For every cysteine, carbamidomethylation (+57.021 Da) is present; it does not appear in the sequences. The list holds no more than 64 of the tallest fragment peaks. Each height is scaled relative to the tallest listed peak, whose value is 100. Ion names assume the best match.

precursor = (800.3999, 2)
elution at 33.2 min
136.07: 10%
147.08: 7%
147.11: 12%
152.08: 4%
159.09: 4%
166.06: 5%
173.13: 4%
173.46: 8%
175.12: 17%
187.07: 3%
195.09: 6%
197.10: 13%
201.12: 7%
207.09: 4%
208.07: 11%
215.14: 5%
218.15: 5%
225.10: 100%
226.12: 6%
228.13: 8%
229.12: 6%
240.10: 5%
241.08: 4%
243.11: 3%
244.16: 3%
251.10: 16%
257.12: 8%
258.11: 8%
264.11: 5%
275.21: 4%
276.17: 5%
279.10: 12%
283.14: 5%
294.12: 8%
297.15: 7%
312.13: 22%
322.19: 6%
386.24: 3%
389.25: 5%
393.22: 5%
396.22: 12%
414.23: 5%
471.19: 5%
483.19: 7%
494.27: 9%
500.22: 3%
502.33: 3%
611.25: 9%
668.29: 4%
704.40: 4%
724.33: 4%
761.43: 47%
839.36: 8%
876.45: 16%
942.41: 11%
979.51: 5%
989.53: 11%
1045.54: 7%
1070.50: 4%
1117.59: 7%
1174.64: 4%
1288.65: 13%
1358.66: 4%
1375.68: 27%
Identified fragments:
ion	m/z
y1 +R	175.12
y2 +F	322.19
y3 +A	393.22
y4 +T	494.27
y6 +PI	704.40
y7 +G	761.43
y8 +D	876.45
y9 +L	989.53
y10 +Q	1117.59
y12 +GN	1288.65
y13 +S	1375.68
b2 +SH	225.10
b3 +S	312.13
b5 +GN	483.19
b6 +Q	611.25
b7 +L	724.33
b8 +D	839.36
y13-NH3	1358.66
b2-H2O	207.09
b3-H2O	294.12
a2	197.10
internal LD-CO	201.12
internal IT	215.14
internal LD	229.12
internal NQ	243.11
Possible identities:
- SHSGNQLDGPITAFR: near certain
Chemical formula: C68H106N22O23
Mass error: +3.2 ppm
Intensity explained: 59%
Backbone bonds with an ion: 11 of 14
Peptide ends: one end was not made by the enzyme

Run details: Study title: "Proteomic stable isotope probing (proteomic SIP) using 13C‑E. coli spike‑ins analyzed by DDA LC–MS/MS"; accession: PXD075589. The sample: organism: mouse gut microbiome with Escherichia coli spike-in; material: feces peptides spiked with E. coli peptides; treatment: 13C-labeled E. coli peptide spike-in; dose: 50 atom% 13C. Digestion protease: trypsin. For these measurements the instrument was Orbitrap Fusion and fragmentation was done by HCD.